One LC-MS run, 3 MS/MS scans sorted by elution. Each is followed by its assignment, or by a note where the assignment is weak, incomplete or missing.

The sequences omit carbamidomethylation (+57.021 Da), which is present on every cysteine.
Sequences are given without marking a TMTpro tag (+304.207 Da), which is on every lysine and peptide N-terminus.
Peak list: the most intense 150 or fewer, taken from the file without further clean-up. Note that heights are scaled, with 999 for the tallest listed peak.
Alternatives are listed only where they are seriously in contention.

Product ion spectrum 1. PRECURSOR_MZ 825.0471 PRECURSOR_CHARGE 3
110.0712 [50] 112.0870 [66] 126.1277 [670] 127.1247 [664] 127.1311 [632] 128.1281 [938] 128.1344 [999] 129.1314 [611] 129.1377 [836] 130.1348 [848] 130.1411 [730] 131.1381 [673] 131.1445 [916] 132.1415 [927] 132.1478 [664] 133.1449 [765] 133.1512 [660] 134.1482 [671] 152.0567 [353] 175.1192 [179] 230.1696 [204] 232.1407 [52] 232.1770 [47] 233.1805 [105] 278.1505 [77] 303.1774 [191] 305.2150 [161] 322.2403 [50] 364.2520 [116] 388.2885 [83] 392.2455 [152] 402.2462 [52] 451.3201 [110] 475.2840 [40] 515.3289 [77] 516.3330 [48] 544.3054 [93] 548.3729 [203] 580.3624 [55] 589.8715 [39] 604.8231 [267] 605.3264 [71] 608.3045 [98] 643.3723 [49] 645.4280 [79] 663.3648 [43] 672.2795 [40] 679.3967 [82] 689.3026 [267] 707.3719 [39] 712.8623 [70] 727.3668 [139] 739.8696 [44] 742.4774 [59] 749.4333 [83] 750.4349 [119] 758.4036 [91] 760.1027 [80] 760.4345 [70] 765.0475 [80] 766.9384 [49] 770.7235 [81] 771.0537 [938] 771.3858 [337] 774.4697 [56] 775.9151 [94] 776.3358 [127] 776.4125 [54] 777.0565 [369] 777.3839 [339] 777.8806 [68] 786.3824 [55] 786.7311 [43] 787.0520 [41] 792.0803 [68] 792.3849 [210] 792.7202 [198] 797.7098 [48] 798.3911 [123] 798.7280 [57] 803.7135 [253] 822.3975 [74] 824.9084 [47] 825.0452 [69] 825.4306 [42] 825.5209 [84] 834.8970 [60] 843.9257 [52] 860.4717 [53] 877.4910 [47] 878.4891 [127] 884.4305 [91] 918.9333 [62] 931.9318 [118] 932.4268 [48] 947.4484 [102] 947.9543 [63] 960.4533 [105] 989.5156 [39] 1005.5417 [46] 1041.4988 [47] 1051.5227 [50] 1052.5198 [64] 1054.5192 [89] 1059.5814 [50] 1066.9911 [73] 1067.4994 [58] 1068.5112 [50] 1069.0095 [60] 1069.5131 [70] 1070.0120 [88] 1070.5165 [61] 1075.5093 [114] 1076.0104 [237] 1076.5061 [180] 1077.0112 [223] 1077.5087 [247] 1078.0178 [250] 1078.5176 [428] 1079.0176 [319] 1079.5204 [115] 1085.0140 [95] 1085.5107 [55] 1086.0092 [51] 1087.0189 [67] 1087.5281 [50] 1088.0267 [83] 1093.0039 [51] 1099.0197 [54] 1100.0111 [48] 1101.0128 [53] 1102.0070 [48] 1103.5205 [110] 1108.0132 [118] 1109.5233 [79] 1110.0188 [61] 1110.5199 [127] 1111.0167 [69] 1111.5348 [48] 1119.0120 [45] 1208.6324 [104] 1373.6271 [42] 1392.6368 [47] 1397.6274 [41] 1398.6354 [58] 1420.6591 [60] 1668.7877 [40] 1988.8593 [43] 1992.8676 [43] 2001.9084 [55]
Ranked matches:
#1 SM[Oxidation]S[Phospho]VDETDKSPCEAGR - 0.98
Molecular formula: C84[13C]14H164N23[15N]4O40PS2
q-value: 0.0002
Fragment annotation: y1 = 175.1192; y2 = 232.1407; y3 = 303.1774; y6 = 689.3026; y7 = 776.3358; y8 = 1208.6324; y8 2+ = 604.8231; y10 2+ = 712.8623; y12 = 1668.7877; y12 2+ = 834.8970; y13 2+ = 884.4305; b1 = 392.2455; y6-NH3 = 672.2795; y14-H3PO4 2+ = 918.9333; b2-CH4SO = 475.2840; b3-H3PO4 = 608.3045; b4-H3PO4 = 707.3719; b5-H3PO4 = 822.3975; b10-H3PO4 2+ = 843.9257; b15-H3PO4 2+ = 1101.0128; a1 = 364.2520; parent-H3PO4 3+ = 792.3849; parent-CH4SO 3+ = 803.7135; parent 3+ = 825.0452; immonium R-NH3 = 112.0870; tag ion = 305.2150; reporter = 126.1277; reporter = 127.1247; reporter = 127.1311; reporter = 128.1281; reporter = 128.1344; reporter = 129.1314; reporter = 129.1377; reporter = 130.1348; reporter = 130.1411; reporter = 131.1381; reporter = 131.1445; reporter = 132.1415; reporter = 132.1478; reporter = 133.1449; reporter = 133.1512; reporter = 134.1482; y8 2+ iso1 = 605.3264; parent-H3PO4 3+ iso1 = 792.7202

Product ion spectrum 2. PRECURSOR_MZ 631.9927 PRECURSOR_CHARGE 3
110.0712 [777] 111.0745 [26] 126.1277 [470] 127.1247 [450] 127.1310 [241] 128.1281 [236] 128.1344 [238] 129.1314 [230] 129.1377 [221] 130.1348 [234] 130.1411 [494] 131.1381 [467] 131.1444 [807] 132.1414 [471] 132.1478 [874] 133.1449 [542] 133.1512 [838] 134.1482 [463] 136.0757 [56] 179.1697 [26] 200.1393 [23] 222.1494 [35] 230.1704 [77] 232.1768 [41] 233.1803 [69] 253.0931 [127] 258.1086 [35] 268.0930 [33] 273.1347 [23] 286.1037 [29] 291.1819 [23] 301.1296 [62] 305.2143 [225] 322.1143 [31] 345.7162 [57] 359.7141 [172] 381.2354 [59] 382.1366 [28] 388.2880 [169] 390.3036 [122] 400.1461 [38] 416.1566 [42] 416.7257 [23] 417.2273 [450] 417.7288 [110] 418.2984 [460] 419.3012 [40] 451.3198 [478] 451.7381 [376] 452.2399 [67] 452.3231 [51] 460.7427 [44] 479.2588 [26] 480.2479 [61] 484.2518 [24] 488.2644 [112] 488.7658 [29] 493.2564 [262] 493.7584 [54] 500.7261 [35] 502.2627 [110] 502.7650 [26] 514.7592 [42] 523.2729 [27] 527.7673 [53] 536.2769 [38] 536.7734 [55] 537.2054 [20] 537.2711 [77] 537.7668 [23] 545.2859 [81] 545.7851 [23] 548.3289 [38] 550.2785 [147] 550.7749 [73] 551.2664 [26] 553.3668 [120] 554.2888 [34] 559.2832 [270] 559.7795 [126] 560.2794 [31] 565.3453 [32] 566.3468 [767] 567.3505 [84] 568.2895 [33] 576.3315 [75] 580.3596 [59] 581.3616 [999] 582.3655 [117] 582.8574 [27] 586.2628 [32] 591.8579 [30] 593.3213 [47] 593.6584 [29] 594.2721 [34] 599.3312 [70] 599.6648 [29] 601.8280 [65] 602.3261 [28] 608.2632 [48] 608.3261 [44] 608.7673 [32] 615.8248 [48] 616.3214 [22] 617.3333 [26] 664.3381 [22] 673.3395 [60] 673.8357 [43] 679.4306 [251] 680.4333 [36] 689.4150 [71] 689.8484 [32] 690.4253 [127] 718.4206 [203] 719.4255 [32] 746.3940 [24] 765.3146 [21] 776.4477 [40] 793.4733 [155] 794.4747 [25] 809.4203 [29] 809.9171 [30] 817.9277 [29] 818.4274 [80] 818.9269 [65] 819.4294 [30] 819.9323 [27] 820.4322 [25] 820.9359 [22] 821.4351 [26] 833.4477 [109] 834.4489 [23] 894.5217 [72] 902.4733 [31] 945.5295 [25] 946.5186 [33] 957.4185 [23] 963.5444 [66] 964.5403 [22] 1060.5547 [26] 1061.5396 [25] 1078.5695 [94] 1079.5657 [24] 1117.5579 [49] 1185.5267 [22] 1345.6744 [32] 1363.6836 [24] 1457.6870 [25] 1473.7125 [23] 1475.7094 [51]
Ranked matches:
#1 LYHDS[Phospho]TNIDK - 0.99
Molecular formula: C68[13C]14H131N16[15N]4O28P
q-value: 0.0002
Fragment annotation: y1 = 451.3198; y2 = 566.3468; y3 = 679.4306; y4 = 793.4733; y5 = 894.5217; b1 = 418.2984; b2 = 581.3616; b3 = 718.4206; b3 2+ = 359.7141; b4 = 833.4477; b4 2+ = 417.2273; b5 2+ = 500.7261; y4-NH3 = 776.4477; y6-H3PO4 = 963.5444; y7-H3PO4 = 1078.5695; y9-H3PO4 2+ = 689.8484; b5-H3PO4 = 902.4733; b5-H3PO4 2+ = 451.7381; b6-H3PO4 2+ = 502.2627; b7-H3PO4 = 1117.5579; b7-H3PO4 2+ = 559.2832; b8-H3PO4 2+ = 615.8248; b9-H3PO4 = 1345.6744; b9-H3PO4 2+ = 673.3395; a1 = 390.3036; a2 = 553.3668; a3 = 690.4253; parent-H3PO4 3+ = 599.3312; HD internal = 253.0931; YH-CO internal = 273.1347; YH internal = 301.1296; YHD internal = 416.1566; immonium H = 110.0712; immonium Y = 136.0757; tag ion = 305.2143; reporter = 126.1277; reporter = 127.1247; reporter = 127.1310; reporter = 128.1281; reporter = 128.1344; reporter = 129.1314; reporter = 129.1377; reporter = 130.1348; reporter = 130.1411; reporter = 131.1381; reporter = 131.1444; reporter = 132.1414; reporter = 132.1478; reporter = 133.1449; reporter = 133.1512; reporter = 134.1482; immonium H iso1 = 111.0745; b4 2+ iso1 = 417.7288; b1 iso1 = 419.3012; b5-H3PO4 2+ iso1 = 452.2399; y1 iso1 = 452.3231; b6-H3PO4 2+ iso1 = 502.7650; b7-H3PO4 2+ iso1 = 559.7795; b7-H3PO4 2+ iso2 = 560.2794; y2 iso1 = 567.3505; b2 iso1 = 582.3655; parent-H3PO4 3+ iso1 = 599.6648; b8-H3PO4 2+ iso1 = 616.3214; b9-H3PO4 2+ iso1 = 673.8357; y3 iso1 = 680.4333; b3 iso1 = 719.4255; y4 iso1 = 794.4747; b4 iso1 = 834.4489; y6-H3PO4 iso1 = 964.5403; y7-H3PO4 iso1 = 1079.5657

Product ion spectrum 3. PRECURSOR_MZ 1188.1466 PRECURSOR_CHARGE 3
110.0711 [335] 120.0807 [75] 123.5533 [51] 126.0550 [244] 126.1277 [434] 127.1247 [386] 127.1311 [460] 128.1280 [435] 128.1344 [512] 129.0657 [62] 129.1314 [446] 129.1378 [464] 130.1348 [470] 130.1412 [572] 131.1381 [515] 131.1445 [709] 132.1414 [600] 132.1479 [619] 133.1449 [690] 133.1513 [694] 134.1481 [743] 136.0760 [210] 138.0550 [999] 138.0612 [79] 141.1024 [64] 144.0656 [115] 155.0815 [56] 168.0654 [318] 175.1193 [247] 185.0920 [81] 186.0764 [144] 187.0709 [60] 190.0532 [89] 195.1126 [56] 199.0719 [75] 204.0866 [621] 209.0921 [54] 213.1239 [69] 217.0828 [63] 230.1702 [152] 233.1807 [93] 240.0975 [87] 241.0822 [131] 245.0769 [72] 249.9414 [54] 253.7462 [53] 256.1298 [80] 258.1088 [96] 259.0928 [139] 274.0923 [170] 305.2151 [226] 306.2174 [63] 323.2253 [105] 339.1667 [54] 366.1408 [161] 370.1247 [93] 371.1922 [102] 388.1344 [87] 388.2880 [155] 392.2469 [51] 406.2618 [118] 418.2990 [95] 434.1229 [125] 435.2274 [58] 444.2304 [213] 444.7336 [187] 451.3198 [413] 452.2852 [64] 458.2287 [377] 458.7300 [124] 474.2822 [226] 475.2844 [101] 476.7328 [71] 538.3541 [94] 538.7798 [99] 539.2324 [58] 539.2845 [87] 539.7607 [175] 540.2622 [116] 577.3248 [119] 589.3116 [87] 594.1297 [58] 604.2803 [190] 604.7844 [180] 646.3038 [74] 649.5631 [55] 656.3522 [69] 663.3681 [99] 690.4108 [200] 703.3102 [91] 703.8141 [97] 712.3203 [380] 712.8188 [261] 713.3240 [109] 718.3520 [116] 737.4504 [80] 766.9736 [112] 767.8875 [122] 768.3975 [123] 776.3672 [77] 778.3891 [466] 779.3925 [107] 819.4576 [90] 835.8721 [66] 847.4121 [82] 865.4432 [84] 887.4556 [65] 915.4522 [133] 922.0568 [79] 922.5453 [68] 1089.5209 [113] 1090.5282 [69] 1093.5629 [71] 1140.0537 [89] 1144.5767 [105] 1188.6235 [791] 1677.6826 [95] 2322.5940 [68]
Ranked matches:
#1 TEQDHYETDY[Phospho]TTGGESCDELEEDWIR - 0.60
#2 TEQDHYETDYTTGGES[Phospho]CDELEEDWIR - 0.10
#3 TEQDHYETDYTT[Phospho]GGESCDELEEDWIR - 0.05
#4 TEQDHYETDYT[Phospho]TGGESCDELEEDWIR - 0.05
The peaks do not settle the modification site.
Fragment annotation (best match): y1 = 175.1193; y3 = 474.2822; y4 = 589.3116; y5 = 718.3520; y8 = 1089.5209; b1 = 406.2618; b3 = 663.3681; b4 = 778.3891; b5 = 915.4522; b5 2+ = 458.2287; b6 2+ = 539.7607; b7 2+ = 604.2803; b9 2+ = 712.3203; y14-NH3 = 1677.6826; b9-H2O 2+ = 703.3102; a5 = 887.4556; immonium H = 110.0711; immonium Y = 136.0760; tag ion = 305.2151; reporter = 126.1277; reporter = 127.1247; reporter = 127.1311; reporter = 128.1280; reporter = 128.1344; reporter = 129.1314; reporter = 129.1378; reporter = 130.1348; reporter = 130.1412; reporter = 131.1381; reporter = 131.1445; reporter = 132.1414; reporter = 132.1479; reporter = 133.1449; reporter = 133.1513; reporter = 134.1481; tag ion iso1 = 306.2174; b5 2+ iso1 = 458.7300; y3 iso1 = 475.2844; b6 2+ iso1 = 540.2622; b7 2+ iso1 = 604.7844; b9-H2O 2+ iso1 = 703.8141; b9 2+ iso1 = 712.8188; b9 2+ iso2 = 713.3240; b4 iso1 = 779.3925; y8 iso1 = 1090.5282

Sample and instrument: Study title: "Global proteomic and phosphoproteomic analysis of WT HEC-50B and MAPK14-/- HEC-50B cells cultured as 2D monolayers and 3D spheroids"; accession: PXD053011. Organism: Homo sapiens. The sample: strain: HEC-50B; material: cells; time: 12 days culture; extract: phosphopeptides (Fe-NTA enrichment); mixed conditions: wild type and MAPK14 knockout, 2D monolayer and 3D spheroid; fraction: 1. Proteins were subjected to digestion with trypsin. Fragmentation: HCD; instrument: Orbitrap Exploris 480.